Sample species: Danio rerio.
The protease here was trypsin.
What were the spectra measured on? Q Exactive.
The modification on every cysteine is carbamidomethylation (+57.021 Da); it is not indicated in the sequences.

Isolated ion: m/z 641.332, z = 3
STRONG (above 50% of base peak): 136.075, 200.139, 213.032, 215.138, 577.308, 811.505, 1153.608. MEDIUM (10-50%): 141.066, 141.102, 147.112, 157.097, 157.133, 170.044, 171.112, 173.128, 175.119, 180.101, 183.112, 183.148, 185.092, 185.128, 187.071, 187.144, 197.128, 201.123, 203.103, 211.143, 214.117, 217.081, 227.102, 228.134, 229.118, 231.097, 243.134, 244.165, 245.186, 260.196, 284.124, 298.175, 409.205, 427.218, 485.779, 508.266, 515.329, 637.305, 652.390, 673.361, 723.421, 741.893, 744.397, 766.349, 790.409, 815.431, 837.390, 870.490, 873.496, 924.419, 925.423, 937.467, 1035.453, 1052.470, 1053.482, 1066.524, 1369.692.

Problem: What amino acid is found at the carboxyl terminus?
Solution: R = arginine.

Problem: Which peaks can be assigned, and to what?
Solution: 157.097 b2 | 175.119 y1 | 214.117 b3 | 284.124 internal GEP | 298.175 internal PLS | 427.218 internal EPLS | 515.329 y5 | 577.308 y11 2+ | 652.390 y6 | 723.421 y7 | 741.893 y14 2+ | 790.409 y15 2+ | 870.490 y8 | 1052.470 b11 | 1153.608 y11 | 1369.692 y13

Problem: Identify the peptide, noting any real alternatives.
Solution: GVGEPLSEPGEFAHGLVAR
How sure: secure, 99%

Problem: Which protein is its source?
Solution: Alpha-mannosidase (man2b1, A0A8M2BH83), residues 806 to 824.

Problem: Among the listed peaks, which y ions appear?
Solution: y1, y5, y6, y7, y8, y11, y13, y14 and y15.